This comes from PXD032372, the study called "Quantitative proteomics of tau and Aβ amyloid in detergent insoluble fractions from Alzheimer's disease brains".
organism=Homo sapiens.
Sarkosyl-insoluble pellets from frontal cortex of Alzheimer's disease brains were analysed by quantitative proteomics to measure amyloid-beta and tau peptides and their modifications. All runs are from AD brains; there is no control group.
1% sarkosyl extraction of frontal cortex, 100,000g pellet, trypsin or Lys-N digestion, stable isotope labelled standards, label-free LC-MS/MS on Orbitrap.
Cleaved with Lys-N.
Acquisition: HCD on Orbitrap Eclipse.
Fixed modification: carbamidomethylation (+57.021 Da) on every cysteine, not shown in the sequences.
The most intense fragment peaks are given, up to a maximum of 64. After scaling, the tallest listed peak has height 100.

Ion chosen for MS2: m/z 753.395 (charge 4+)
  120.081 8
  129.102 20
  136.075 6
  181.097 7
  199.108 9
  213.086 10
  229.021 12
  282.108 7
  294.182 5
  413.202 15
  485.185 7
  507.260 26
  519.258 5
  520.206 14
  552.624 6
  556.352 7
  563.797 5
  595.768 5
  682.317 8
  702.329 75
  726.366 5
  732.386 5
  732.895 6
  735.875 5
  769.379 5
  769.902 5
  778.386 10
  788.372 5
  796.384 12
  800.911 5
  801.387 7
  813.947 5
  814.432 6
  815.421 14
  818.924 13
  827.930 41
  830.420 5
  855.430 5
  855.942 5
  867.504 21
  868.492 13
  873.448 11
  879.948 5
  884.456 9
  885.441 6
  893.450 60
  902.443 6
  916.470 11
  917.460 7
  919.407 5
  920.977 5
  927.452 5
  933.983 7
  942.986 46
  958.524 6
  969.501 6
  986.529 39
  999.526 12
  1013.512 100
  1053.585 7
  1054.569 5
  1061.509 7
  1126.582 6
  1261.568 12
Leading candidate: KRVATPVDWKDGDSVMVLPTIPEEEAK
Chance of being right: 0.90
PTMs: none
Elemental formula: C133H216N34O43S
Matched intensity: 65%
Bond coverage: 11 of 26
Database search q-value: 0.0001
From protein: Peroxiredoxin-6 (PRDX6, P30041)
Protein positions: 173-199
Species: Homo sapiens
Measured neutral mass: 3009.551 Da
Peak labels:
m/z 129.102: y1-H2O
m/z 181.097: int. TP-H2O
m/z 199.108: int. TP
m/z 413.202: int. TPVD
m/z 485.185: int. PEEE
m/z 507.260: y9 2+
m/z 519.258: b14 3+
m/z 556.352: b5
m/z 563.797: y10 2+
m/z 702.329: y6
m/z 726.366: b13-NH3 2+
m/z 769.379: b14-H2O 2+
m/z 778.386: b14 2+
m/z 815.421: y7
m/z 818.924: b15-H2O 2+
m/z 827.930: b15 2+
m/z 867.504: b8
m/z 884.456: b16-H2O 2+
m/z 893.450: b16 2+
m/z 916.470: y8
m/z 933.983: b17-H2O 2+
m/z 942.986: b17 2+
m/z 999.526: b18 2+
m/z 1013.512: y9
m/z 1053.585: b9
m/z 1126.582: y10